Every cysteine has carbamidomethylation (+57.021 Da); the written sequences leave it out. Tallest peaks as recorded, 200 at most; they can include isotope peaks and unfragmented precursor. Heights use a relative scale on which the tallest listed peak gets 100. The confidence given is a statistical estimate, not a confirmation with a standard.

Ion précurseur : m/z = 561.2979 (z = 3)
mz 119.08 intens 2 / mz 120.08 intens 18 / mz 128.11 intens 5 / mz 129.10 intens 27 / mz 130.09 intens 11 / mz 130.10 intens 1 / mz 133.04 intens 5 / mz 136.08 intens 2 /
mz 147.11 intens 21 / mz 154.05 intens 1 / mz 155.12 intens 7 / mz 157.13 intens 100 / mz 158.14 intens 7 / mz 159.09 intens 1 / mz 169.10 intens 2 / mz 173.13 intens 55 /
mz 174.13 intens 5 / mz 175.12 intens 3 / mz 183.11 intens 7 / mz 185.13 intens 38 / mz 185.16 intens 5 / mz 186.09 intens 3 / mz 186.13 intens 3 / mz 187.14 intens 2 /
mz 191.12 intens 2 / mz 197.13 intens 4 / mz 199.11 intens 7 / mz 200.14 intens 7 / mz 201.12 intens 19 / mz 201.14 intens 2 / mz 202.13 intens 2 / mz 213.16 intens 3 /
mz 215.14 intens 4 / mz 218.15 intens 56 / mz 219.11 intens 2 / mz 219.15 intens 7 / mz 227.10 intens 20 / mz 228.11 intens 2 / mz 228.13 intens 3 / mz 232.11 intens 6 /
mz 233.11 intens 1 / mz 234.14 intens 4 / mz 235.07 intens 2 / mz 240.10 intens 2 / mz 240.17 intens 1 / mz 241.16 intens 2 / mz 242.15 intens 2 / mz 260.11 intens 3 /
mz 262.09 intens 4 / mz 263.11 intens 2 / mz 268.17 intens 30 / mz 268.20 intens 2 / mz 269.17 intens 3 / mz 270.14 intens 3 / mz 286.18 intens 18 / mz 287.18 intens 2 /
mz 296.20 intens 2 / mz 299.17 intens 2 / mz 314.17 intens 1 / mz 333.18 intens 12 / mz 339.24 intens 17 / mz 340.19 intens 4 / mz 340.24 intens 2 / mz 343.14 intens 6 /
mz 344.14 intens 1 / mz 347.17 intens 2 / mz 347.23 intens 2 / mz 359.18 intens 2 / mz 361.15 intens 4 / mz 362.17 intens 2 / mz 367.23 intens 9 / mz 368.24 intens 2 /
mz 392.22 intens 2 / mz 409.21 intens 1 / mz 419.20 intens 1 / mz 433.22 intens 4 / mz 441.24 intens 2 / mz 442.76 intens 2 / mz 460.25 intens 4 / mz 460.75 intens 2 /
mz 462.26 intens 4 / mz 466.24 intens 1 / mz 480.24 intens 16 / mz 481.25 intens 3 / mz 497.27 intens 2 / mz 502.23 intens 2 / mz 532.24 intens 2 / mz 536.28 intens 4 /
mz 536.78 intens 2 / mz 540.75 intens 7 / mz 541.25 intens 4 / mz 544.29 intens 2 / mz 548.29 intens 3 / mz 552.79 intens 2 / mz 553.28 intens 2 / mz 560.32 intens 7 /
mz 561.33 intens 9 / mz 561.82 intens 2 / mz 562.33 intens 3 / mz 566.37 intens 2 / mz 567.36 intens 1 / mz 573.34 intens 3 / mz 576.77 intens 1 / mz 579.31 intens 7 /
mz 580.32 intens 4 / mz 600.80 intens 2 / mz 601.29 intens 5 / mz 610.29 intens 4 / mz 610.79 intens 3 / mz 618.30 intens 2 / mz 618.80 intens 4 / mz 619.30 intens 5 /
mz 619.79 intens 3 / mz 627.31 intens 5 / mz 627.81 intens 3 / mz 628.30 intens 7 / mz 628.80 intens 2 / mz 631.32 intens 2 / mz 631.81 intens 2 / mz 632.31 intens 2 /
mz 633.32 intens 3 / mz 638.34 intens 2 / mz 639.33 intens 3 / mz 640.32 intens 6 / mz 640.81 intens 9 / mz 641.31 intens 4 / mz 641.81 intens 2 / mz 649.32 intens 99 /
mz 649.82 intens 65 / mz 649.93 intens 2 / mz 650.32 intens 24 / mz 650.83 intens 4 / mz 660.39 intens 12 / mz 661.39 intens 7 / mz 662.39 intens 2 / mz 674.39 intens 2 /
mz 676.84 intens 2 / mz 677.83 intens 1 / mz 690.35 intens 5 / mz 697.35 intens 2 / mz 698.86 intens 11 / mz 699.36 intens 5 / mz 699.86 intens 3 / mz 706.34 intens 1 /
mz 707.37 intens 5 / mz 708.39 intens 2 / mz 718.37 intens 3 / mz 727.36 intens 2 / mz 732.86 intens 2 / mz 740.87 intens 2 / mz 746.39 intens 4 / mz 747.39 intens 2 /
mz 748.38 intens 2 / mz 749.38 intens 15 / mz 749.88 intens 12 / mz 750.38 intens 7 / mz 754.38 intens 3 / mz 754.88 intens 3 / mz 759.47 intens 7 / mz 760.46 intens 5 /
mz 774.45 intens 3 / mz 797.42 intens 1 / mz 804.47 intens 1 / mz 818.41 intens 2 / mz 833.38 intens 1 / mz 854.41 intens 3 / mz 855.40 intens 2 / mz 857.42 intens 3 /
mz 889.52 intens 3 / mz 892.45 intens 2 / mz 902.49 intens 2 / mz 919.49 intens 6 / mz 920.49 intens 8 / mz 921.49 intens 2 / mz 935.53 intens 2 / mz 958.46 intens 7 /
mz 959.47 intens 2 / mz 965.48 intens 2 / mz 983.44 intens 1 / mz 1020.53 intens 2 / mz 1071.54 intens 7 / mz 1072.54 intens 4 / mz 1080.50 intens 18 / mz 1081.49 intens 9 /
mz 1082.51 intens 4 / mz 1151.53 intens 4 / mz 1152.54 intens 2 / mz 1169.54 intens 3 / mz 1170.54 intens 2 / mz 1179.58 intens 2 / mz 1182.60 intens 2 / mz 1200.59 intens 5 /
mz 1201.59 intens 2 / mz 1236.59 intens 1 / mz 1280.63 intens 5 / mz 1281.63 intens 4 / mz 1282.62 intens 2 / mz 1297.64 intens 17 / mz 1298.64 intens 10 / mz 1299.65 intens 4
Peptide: (ac)-MLPPEIELDADLRK (0.99)
Mods: acetylation on the N-terminus; Explained intensity: 16%; Taxon: Homo sapiens
Peak identities:
mz,ion
129.10,y1-H2O
147.11,y1
286.18,y2-NH3
480.24,y8²⁺
610.29,b5
640.81,y11-H2O²⁺
649.82,y11²⁺
698.86,y12²⁺
1080.50,b9
1081.49,b9 13C
1151.53,b10
1152.54,b10 13C

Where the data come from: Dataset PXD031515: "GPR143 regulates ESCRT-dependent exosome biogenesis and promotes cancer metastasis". The sample was prepared from Homo sapiens. The instrument in this experiment was Q Exactive. Fragment masses are of low resolution, good to about 0.5 m/z.